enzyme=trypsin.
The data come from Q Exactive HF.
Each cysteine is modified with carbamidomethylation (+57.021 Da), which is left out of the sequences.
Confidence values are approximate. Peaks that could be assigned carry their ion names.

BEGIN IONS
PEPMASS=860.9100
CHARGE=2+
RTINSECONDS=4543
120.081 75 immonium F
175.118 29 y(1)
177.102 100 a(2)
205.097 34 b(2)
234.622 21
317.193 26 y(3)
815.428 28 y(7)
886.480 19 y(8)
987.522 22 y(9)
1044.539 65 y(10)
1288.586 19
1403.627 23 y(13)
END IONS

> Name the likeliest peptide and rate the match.
GFLDDEGTAEQLQAAR (prob. 0.99)

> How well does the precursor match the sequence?
Error in ppm: -0.5 (calculated m/z 860.9105).

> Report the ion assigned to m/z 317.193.
You are looking at y(3) at m/z 317.193, which corresponds to the last 3 residues (AAR), charge 1+.